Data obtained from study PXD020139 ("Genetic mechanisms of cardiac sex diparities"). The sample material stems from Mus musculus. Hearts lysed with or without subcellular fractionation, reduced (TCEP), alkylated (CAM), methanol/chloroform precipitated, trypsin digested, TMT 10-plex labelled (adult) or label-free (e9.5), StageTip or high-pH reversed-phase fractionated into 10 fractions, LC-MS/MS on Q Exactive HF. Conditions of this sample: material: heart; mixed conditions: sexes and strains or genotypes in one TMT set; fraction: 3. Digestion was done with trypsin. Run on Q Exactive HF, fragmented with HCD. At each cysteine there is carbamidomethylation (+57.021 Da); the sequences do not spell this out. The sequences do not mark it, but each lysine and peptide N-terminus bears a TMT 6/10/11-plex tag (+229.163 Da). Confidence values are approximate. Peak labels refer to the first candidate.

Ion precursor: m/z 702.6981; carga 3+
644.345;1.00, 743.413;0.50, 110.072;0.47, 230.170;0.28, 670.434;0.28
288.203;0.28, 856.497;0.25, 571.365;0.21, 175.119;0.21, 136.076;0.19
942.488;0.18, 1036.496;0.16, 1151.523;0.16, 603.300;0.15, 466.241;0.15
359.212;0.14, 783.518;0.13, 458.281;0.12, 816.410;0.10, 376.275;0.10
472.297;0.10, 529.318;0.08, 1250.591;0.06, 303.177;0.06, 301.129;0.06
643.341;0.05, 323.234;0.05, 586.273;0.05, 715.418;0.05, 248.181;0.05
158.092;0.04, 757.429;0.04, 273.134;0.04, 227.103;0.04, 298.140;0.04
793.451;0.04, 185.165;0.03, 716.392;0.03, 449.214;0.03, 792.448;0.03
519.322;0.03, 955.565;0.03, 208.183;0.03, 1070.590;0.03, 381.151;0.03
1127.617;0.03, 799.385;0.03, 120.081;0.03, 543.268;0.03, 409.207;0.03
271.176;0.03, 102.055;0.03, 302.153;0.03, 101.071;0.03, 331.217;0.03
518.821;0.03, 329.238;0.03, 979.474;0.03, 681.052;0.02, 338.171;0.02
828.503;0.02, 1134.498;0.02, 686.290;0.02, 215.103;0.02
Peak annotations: 175.12 y1 +R, 303.18 y3 +GA, 466.24 y4 +Y, 603.30 y5 +H, 302.15 y5^2, 816.41 y7 +NV, 979.47 y8 +Y, 1036.50 y9 +G, 1151.52 y10 +D, 1250.59 y11 +V, 359.21 b1 +E, 458.28 b2 +V, 529.32 b3 +A, 644.35 b4 +D, 743.41 b5 +V, 856.50 b6 +L, 955.57 b7 +V, 1070.59 b8 +D, 1127.62 b9 +G, 158.09 y1-NH3, 449.21 y4-NH3, 586.27 y5-NH3, 799.39 y7-NH3, 1134.50 y10-NH3, 331.22 a1, 715.42 a5, 828.50 a6, 215.10 int. DV, 273.13 int. HY-CO, 301.13 int. HY, 102.06 imm. E, 110.07 imm. H, 136.08 imm. Y, 230.17 cleaved tag
Putative IDs: {"EVADVLVDGYNVHYGAR": 0.99}
Molecular formula: C91[13C]4H145N24[15N]O29; Mass error: -0.9 ppm; Share of listed intensity explained: 70%; Taxon: Mus musculus; Neutral mass: 2105.072 Da; Residues the ladder does not order: N11-V12, G15-A16